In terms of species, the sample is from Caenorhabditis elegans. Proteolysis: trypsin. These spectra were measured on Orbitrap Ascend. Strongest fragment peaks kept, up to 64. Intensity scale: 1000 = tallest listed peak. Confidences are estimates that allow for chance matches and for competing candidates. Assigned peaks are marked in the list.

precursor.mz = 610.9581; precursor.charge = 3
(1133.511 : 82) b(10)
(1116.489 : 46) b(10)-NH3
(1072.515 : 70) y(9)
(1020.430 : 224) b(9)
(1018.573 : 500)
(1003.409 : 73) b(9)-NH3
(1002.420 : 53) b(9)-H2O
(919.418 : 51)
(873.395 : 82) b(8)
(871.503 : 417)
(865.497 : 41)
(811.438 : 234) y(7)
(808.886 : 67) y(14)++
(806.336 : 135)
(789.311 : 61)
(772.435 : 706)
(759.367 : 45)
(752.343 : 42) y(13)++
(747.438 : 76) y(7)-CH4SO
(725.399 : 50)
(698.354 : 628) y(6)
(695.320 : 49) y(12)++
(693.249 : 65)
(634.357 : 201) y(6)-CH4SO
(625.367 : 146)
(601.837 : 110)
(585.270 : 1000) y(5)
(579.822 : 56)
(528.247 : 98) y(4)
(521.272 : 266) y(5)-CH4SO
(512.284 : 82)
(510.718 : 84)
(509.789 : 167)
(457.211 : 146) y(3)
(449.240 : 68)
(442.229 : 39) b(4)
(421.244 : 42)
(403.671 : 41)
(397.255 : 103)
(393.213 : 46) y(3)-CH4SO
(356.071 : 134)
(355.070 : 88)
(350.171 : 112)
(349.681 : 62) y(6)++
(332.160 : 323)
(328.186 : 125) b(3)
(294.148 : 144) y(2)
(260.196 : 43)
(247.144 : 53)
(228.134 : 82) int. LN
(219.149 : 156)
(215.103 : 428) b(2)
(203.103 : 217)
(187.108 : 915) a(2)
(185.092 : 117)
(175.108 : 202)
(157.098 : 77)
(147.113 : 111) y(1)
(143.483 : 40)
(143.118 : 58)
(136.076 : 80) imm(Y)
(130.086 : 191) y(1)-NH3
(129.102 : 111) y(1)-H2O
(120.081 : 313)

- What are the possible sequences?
  DVLNSTENM(ox)LLGAYM(ox)K [99%]

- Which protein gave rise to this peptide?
  Zinc finger protein sdc-3 (sdc-3, P34706), residues 1944 to 1959.

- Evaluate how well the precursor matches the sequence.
  The m/z calculates to 610.9586, so the error is -0.8 ppm.